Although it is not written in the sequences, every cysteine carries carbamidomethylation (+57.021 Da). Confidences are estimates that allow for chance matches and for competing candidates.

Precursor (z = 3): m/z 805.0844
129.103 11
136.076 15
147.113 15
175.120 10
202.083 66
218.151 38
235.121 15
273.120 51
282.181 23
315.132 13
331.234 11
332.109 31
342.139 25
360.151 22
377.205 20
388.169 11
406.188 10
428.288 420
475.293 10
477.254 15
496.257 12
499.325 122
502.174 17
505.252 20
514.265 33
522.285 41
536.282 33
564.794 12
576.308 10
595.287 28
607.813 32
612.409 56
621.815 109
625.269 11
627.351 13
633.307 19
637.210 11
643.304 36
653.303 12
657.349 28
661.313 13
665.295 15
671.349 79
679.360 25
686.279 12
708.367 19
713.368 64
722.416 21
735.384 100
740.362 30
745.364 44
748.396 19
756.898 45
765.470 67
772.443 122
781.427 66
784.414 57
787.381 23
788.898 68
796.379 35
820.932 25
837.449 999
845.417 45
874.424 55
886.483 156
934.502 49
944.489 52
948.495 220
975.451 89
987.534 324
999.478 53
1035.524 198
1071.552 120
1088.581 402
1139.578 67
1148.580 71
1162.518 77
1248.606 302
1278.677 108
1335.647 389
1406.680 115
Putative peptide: (pyro)-QLLLDRDPHGNVQVAM(ox)IHTEK
Certainty: 0.99
Modified residues: cyclisation to pyroglutamate on the N-terminus and oxidation on M16
Monoisotopic mass: 2412.2220 Da
Intensity explained: 32%
Bond coverage: 13 of 20
Protein: Pyrophosphate--fructose 6-phosphate 1-phosphotransferase (BN1205_067980, B9Q857)
Residues: 418-438
Organism: Toxoplasma gondii
What each peak is: 837.449 -> b7+, 1071.552 -> b9+, 621.815 -> b11++, 1278.677 -> y12-CH4SO+, 735.384 -> b13++, 671.349 -> b12++, 788.898 -> y14++, 944.489 -> y8+, 934.502 -> b8+, 756.898 -> y14-CH4SO++, 845.417 -> y7+, 536.282 -> b9++, 514.265 -> y4+, 740.362 -> y13++, 722.416 -> b6+, 377.205 -> y3+, 505.252 -> internal-PHGNV, 633.307 -> internal-PHGNVQ, 147.113 -> y1+, 627.351 -> y5+, 564.794 -> b10++, 496.257 -> y4-H2O+, 129.103 -> y1-H2O+

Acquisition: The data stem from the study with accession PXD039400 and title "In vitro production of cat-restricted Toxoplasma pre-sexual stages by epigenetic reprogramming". Species in the dataset: Homo sapiens and Toxoplasma gondii RH. Sample conditions: strain: RH AP2XII-1 mAID / AP2XI-2 mAID; material: infected human foreskin fibroblast cells; genotype: AP2XII-1 and AP2XI-2 conditional double knockdown (auxin-inducible degron); treatment: indole-3-acetic acid (AP2 depletion); time: 48 h; medium: DMEM with 10% fetal bovine serum. Proteolysis: trypsin. Measured on Q Exactive HF.